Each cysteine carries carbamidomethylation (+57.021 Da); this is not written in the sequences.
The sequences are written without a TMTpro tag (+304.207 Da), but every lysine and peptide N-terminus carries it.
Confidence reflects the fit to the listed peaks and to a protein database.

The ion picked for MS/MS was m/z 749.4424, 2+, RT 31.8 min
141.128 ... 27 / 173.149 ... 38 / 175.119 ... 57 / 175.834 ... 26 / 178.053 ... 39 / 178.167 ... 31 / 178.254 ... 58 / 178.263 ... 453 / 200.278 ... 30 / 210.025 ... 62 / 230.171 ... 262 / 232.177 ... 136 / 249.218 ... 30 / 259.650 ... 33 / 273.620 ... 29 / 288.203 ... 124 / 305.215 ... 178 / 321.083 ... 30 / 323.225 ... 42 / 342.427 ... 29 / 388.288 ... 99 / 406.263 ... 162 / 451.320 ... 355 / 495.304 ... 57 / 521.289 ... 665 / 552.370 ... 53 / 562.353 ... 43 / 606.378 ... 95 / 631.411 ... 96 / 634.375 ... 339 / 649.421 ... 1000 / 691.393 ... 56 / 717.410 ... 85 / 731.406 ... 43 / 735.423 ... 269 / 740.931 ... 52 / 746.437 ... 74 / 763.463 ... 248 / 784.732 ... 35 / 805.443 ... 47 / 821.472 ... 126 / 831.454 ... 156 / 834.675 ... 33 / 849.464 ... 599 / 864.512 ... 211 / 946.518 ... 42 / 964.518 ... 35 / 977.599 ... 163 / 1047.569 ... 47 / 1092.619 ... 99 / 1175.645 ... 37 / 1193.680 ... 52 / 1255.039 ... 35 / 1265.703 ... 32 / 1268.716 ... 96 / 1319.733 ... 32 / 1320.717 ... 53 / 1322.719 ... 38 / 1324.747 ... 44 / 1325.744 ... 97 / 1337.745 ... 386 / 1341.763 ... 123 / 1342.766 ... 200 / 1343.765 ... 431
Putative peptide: TDITNPTK
Chance of being right: 99%
Elemental formula: C53[13C]14H114N12[15N]4O21; Calculated mass: 1496.8696 Da; Explained intensity: 58%; Bonds covered: 7 of 7; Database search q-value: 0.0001; Source protein: Microtubule-associated protein (Map4, A0A0G2JFH2); Organism: Mus musculus; Precursor neutral mass: 1496.870 Da; Order not shown by the fragments: none
Ions assigned: {"cleaved tag": 305.215, "b1": 406.263, "y1": 451.320, "b2": 521.289, "y2": 552.370, "a3": 606.378, "y3-H2O": 631.411, "b3": 634.375, "y3": 649.421, "b4-H2O": 717.410, "b4": 735.423, "prec-NH3++": 740.931, "y4-NH3": 746.437, "y4": 763.463, "a5": 821.472, "b5-H2O": 831.454, "b5": 849.464, "y5": 864.512, "b6": 946.518, "y6": 977.599, "b7": 1047.569, "y7": 1092.619}

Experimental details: Sampled organism(s): Mus musculus. Sample details: material: heart. Protease for the digest: trypsin. Spectra were recorded on Orbitrap Fusion Lumos using HCD fragmentation.